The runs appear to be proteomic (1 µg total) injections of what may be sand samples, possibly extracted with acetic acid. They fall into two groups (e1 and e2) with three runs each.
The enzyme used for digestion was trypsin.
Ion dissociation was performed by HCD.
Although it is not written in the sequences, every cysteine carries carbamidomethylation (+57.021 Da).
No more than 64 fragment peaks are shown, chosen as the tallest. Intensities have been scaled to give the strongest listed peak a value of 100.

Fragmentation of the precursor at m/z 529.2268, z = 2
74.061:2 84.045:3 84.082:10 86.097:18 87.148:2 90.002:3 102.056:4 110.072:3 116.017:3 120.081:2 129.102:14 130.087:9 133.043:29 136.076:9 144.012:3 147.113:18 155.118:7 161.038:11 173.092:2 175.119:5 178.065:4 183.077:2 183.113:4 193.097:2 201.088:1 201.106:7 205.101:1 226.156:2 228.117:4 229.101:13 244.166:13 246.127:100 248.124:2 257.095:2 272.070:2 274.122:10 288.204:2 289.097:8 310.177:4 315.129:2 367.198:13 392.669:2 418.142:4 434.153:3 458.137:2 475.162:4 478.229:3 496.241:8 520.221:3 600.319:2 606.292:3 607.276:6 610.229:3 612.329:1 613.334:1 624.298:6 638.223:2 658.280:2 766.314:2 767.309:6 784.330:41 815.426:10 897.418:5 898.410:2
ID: CICQEGYK
Confidence: almost certain, 99%
PTMs: only the fixed ones; Precursor mass error: +2.1 ppm; Bond coverage: 7 of 7; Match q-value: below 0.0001; Residues the ladder does not order: none
Peaks accounted for:
74.061 2 ?
84.045 3 immonium E-H2O
84.082 10 immonium K-NH3
86.097 18 immonium L/I
87.148 2 ?
90.002 3 ?
102.056 4 immonium E
110.072 3 ?
116.017 3 ?
120.081 2 ?
129.102 14 y1-H2O
130.087 9 y1-NH3
133.043 29 a1
136.076 9 immonium Y
144.012 3 ?
147.113 18 y1
155.118 7 ?
161.038 11 ?
173.092 2 ?
175.119 5 ?
178.065 4 ?
183.077 2 ?
183.113 4 ?
193.097 2 ?
201.088 1 ?
201.106 7 ?
205.101 1 ?
226.156 2 ?
228.117 4 ?
229.101 13 ?
244.166 13 ?
246.127 100 a2
248.124 2 ?
257.095 2 ?
272.070 2 ?
274.122 10 b2
288.204 2 ?
289.097 8 int. CQ
310.177 4 y2
315.129 2 int. QEG
367.198 13 y3
392.669 2 y6²⁺
418.142 4 int. CQE
434.153 3 b3
458.137 2 ?
475.162 4 int. CQEG
478.229 3 y4-H2O
496.241 8 y4
520.221 3 precursor-H2O²⁺
600.319 2 ?
606.292 3 y5-H2O
607.276 6 y5-NH3
610.229 3 ?
612.329 1 ?
613.334 1 ?
624.298 6 y5
638.223 2 ?
658.280 2 ?
766.314 2 y6-H2O
767.309 6 y6-NH3
784.330 41 y6
815.426 10 ?
897.418 5 y7
898.410 2 ?